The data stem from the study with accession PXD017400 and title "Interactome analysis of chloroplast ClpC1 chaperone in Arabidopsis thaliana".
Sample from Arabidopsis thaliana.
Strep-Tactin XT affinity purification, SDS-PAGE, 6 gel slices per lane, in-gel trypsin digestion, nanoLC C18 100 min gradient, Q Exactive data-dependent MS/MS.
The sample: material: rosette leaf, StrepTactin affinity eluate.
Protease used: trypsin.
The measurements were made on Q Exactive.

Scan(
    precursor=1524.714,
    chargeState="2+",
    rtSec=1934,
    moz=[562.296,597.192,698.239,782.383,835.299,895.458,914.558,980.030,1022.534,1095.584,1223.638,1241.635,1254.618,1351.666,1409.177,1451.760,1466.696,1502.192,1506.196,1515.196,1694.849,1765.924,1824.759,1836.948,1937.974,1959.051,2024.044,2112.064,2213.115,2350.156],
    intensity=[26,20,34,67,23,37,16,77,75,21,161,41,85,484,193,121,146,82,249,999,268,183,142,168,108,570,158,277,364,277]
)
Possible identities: {"DDDGHGTHTSSTAAGSVVEGASLLGYASGTAR picked at isotope +1": 0.99}
Modifications: none
Formula: C124H195N39O51
Bond coverage: 17 of 31
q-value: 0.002
Precursor neutral mass: 3047.413 Da (M+1 peak)
Residues the ladder does not order: G4-H5, A14-V17, V18-E19, G20-A21, S22-L23, G25-Y26, A27-R32
Fragment matches: {"562.296": "y6", "597.192": "b6", "698.239": "b7", "782.383": "y8", "835.299": "b8", "895.458": "y9", "1095.584": "y11", "1223.638": "y13", "1254.618": "y27^2", "1351.666": "y29^2", "1409.177": "y30^2", "1451.760": "y15", "1466.696": "y31^2", "1515.196": "precursor-H2O^2", "1765.924": "y19", "1824.759": "b19", "1836.948": "y20", "1937.974": "y21", "2112.064": "y23", "2213.115": "y24", "2350.156": "y25"}